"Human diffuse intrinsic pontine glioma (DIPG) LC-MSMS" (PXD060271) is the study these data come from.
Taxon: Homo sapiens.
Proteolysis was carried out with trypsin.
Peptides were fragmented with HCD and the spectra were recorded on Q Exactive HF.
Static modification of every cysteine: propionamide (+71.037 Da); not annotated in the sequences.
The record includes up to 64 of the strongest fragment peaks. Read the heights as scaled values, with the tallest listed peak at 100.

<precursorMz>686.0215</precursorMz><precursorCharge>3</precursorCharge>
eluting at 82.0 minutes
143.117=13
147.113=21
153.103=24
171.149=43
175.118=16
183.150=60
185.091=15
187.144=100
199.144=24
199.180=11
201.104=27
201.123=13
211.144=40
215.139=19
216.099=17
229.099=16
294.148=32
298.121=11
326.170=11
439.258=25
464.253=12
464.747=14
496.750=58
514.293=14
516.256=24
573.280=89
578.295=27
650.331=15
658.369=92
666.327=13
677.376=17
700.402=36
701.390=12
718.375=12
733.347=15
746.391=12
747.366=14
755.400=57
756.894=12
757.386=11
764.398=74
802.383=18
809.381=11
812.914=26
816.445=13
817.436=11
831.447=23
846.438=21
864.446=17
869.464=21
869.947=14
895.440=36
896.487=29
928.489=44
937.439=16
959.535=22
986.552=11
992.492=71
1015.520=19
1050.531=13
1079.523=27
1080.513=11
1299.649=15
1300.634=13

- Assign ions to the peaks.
  - y1, 147.113
- y2, 294.148
- y4, 464.253
- y5, 578.295
- y7, 764.398
- y8, 895.440
- y9, 992.492
- y9 2+, 496.750
- y10, 1079.523
- b2, 199.144
- b8, 864.446
- y7-CH4SO, 700.402
- y7-H2O, 746.391
- y7-NH3, 747.366
- y9-CH4SO, 928.489
- y9-CH4SO 2+, 464.747
- y10-CH4SO, 1015.520
- y15-H2O 2+, 812.914
- b7-H2O, 733.347
- b8-H2O, 846.438
- a2, 171.149

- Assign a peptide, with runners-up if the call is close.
  VVSQYSSLLSPMSVNAVM(+15.99)K [99%]